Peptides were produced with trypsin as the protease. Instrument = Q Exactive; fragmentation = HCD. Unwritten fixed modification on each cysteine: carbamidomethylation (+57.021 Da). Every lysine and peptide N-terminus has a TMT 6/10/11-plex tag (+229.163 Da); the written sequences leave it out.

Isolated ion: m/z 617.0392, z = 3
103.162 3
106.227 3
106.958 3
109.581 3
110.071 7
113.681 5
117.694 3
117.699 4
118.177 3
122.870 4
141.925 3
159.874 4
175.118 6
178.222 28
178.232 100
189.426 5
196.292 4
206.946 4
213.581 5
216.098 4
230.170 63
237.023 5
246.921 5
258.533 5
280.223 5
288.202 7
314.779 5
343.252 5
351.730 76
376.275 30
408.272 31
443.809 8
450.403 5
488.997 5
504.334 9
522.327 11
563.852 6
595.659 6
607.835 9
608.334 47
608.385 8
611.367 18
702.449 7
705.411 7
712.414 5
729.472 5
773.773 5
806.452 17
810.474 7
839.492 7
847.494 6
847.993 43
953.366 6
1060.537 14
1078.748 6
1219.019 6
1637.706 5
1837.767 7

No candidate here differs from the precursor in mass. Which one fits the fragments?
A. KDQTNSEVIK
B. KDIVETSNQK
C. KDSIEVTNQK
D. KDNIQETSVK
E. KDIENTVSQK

Answer: B

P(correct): 98%
Fragment annotation: [(376.275, "y1"), (504.334, "y2"), (705.411, "y4"), (806.452, "y5"), (702.449, "b2"), (351.730, "b2 2+"), (408.272, "b3 2+"), (522.327, "b5 2+"), (563.852, "b6-H2O 2+"), (611.367, "precursor-NH3 3+"), (230.170, "intact tag")]